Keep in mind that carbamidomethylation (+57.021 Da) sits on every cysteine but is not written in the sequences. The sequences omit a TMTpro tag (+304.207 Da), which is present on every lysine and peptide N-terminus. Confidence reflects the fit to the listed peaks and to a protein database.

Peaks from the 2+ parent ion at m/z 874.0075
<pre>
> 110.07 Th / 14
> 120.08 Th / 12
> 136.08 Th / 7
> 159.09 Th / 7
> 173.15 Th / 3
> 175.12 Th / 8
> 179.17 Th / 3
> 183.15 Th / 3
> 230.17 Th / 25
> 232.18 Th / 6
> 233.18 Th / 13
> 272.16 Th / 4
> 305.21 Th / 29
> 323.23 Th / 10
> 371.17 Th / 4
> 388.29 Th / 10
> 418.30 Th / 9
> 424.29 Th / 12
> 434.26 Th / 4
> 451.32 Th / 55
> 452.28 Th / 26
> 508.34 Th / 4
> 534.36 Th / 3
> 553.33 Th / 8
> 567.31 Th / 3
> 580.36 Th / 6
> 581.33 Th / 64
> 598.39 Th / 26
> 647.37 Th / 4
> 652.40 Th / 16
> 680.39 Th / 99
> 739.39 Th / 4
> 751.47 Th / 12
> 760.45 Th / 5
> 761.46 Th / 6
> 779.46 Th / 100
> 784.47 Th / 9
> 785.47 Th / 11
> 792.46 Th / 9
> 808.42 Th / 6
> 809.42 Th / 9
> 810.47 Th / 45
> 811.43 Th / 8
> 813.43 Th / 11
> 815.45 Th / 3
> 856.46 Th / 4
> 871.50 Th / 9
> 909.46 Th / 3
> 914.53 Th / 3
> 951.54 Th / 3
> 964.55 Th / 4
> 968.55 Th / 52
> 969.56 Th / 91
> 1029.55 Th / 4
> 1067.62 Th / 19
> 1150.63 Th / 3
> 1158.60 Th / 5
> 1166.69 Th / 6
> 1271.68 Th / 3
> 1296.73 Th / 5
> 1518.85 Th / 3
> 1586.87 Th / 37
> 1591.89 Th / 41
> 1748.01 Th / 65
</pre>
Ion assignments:
451.32 y(1) +K
598.39 y(2) +F
784.47 y(3) +W
871.50 y(4) +S
968.55 y(5) +P
1067.62 y(6) +V
1166.69 y(7) +V
452.28 b(1) +F
581.33 b(2) +E
680.39 b(3) +V
779.46 b(4) +V
761.46 b(4)-H2O
424.29 a(1)
553.33 a(2)
652.40 a(3)
751.47 a(4)
371.17 int(PSW)
120.08 immonium F
159.09 immonium W
305.21 intact tag
Possible identities:
- FEVVPSWFK | 0.99
Theoretical neutral mass: 1746.0002 Da | Matched intensity: 52% | Bond coverage: 8 of 8 | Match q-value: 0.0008 | Source protein: N-acetylserotonin O-methyltransferase-like protein (LOC103048819, A0A9F2RCY2) | Location: 35-43 | Taxon: Python bivittatus

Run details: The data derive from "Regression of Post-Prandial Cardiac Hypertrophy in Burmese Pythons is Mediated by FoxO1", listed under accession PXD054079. Derived from Python bivittatus. The sample: material: heart ventricle tissue; mixed: pooled feeding timepoints (TMT multiplex). Peptides were generated by digestion with trypsin. Data acquired on Q Exactive HF-X. Peaks come from MaxQuant's processed lists, in which most multiply charged fragments are given as 1+.